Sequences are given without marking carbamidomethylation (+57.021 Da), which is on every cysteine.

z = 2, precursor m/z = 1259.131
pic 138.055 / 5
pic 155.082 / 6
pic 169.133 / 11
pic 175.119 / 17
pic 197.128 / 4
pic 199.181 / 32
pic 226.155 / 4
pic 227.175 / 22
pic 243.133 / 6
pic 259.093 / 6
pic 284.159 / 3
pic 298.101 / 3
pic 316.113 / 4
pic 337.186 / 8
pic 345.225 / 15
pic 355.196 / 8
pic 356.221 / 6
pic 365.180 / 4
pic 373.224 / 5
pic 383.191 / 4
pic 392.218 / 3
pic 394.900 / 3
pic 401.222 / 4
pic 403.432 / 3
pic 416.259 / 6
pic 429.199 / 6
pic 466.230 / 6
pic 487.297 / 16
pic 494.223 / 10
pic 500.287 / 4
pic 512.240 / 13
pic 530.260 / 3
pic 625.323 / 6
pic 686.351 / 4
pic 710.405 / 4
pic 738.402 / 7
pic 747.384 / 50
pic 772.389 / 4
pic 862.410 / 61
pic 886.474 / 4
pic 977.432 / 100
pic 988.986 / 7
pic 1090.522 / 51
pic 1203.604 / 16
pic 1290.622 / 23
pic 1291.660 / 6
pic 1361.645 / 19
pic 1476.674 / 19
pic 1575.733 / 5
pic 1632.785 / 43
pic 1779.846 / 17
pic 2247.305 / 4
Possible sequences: {"IIEEGPVFGVDASIIN[Deamidated]DMEAAAVR": 0.99}
Theoretical neutral mass: 2516.2469 Da
From protein: Acetyl-CoA carboxylase, putative (Tb08.10K10.720, Q57YR7)
Residues: 294-317
Neutral mass: 2516.247 Da
Residues whose order the peaks leave open: E4-V7, G9-V10, D11-A12, M18-E19, A22-V23
Peak assignments: 175.119 = y1; 345.225 = y3; 416.259 = y4; 487.297 = y5; 747.384 = y7; 862.410 = y8; 977.432 = y9; 1090.522 = y10; 1203.604 = y11; 1290.622 = y12; 1476.674 = y14; 1632.785 = y16; 1779.846 = y17; 227.175 = b2; 356.221 = b3; 738.402 = b7; 199.181 = a2; 710.405 = a7; 155.082 = internal-GP; 169.133 = internal-PV-CO; 197.128 = internal-PV; 243.133 = internal-IE; 259.093 = internal-EE; 298.101 = internal-EEG-H2O; 316.113 = internal-EEG; 383.191 = internal-EGPV; 429.199 = internal-IEEG; 500.287 = internal-PVFGV

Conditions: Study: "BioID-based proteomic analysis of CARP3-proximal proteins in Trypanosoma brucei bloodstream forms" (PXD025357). Species sampled: Trypanosoma brucei. Sample details: material: cells; time: bloodstream form. Enzyme used for proteolysis: trypsin. Data were collected on Q Exactive. Note that fragments of known charge are reported as if singly charged.